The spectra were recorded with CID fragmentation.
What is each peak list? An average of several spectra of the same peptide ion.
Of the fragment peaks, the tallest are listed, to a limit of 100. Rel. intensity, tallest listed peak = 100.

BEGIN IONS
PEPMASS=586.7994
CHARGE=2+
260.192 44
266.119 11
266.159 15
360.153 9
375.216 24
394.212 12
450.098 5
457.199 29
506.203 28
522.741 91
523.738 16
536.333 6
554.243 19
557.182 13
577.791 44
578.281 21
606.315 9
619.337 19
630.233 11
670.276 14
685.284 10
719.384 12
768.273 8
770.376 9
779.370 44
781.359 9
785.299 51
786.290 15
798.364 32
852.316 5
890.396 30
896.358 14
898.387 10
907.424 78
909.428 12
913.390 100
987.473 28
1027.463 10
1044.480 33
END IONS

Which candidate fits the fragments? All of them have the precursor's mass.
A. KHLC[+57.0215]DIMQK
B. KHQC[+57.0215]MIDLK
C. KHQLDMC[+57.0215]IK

The answer is B.

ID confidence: 99%
Matched peaks: 260.19 (y2), 266.12 (int(HQ)), 266.16 (b2), 360.15 (int(MID)), 375.22 (y3), 394.21 (b3), 457.20 (b7 2+), 522.74 (y8 2+), 554.24 (b4), 557.18 (int(HQC[+57.0215]M)), 577.79 (p-H2O 2+), 578.28 (p-NH3 2+), 619.34 (y5), 685.28 (b5), 770.38 (a6), 779.37 (y6), 798.36 (b6), 890.40 (y7-NH3), 896.36 (b7-NH3), 907.42 (y7), 913.39 (b7), 1027.46 (y8-NH3), 1044.48 (y8)